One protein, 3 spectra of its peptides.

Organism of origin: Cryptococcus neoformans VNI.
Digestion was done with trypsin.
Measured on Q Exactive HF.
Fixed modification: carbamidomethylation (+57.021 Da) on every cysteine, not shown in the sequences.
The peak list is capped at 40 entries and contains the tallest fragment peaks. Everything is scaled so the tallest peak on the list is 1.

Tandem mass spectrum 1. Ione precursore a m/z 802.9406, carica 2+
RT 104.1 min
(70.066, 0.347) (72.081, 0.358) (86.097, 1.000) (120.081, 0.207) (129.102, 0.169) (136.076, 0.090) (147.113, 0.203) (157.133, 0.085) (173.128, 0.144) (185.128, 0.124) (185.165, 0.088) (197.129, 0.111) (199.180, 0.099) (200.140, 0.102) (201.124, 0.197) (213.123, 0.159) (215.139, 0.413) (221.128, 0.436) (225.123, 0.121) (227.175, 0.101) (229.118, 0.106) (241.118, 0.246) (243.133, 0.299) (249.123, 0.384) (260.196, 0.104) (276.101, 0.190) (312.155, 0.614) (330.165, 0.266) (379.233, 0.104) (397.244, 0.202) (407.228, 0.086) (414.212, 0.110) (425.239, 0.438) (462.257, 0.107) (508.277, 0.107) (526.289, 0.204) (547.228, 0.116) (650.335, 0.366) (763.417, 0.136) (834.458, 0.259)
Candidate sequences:
- ELSITNIAISTSDLK, probability 0.99
Peaks accounted for: 86.097 [imm. L/I] | 129.102 [y1-H2O] | 147.113 [y1] | 157.133 [internal-IA-CO] | 173.128 [internal-LS-CO] | 185.128 [internal-IA] | 201.124 [internal-LS] | 215.139 [a2] | 225.123 [b2-H2O] | 229.118 [internal-DL] | 243.133 [b2] | 260.196 [y2] | 312.155 [b3-H2O] | 330.165 [b3] | 425.239 [b4-H2O] | 462.257 [y4] | 526.289 [b5-H2O] | 650.335 [y6] | 763.417 [y7] | 834.458 [y8]

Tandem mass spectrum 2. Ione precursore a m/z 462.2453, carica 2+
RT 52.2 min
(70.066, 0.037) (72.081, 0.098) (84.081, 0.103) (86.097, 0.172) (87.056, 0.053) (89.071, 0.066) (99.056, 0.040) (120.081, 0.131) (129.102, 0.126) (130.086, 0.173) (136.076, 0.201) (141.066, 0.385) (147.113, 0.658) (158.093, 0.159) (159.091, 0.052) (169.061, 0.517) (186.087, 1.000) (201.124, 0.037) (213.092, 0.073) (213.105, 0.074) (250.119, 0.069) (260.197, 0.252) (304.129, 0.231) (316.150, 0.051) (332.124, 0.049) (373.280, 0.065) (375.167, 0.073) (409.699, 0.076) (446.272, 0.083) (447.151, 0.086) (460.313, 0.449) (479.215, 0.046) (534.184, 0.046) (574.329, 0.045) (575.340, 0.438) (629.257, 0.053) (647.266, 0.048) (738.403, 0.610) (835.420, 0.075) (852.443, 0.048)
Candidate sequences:
- ANYDSLIK, probability 0.99
Peaks accounted for: 84.081 [imm. K-NH3] | 86.097 [imm. L/I] | 87.056 [imm. N] | 129.102 [y1-H2O] | 130.086 [y1-NH3] | 136.076 [imm. Y] | 147.113 [y1] | 158.093 [a2] | 169.061 [b2-NH3] | 186.087 [b2] | 201.124 [internal-SL] | 260.197 [y2] | 316.150 [internal-DSL] | 332.124 [b3-NH3] | 373.280 [y3] | 447.151 [b4-NH3] | 460.313 [y4] | 479.215 [internal-YDSL] | 534.184 [b5-NH3] | 575.340 [y5] | 647.266 [b6-NH3] | 738.403 [y6] | 835.420 [y7-NH3] | 852.443 [y7]

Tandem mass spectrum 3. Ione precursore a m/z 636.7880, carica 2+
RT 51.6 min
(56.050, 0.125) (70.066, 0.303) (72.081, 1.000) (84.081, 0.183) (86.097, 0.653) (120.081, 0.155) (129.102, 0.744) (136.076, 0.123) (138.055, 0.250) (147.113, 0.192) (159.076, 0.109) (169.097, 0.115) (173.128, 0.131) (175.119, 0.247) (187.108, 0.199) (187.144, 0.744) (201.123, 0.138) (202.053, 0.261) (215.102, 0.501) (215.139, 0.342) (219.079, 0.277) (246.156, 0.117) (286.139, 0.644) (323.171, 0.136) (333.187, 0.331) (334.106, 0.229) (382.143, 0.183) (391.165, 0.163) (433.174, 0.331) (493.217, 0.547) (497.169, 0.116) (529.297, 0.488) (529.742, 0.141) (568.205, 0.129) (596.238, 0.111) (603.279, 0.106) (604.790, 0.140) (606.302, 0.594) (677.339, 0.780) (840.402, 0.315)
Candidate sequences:
- VDAM(ox)YALCSAR, probability 0.99
Peaks accounted for: 72.081 [imm. V] | 86.097 [imm. L/I] | 136.076 [imm. Y] | 159.076 [internal-SA] | 175.119 [y1] | 187.108 [a2] | 215.102 [b2] | 219.079 [internal-AM(ox)] | 246.156 [y2] | 286.139 [b3] | 333.187 [y3] | 334.106 [internal-DAM(ox)] | 382.143 [internal-AM(ox)Y] | 433.174 [b4] | 493.217 [y4] | 497.169 [internal-DAM(ox)Y] | 529.742 [y9^2+] | 596.238 [b5] | 603.279 [b6-CH4SO] | 604.790 [precursor-CH4SO^2+] | 606.302 [y5] | 677.339 [y6] | 840.402 [y7]

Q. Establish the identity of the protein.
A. Aminopeptidase 2 (CNAG_04009, J9VLP9).

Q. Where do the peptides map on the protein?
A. ELSITNIAISTSDLK (133-147), VDAMYALCSAR (878-888), ANYDSLIK (932-939).

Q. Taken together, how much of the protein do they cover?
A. 34 of the 1014 residues, or 3%.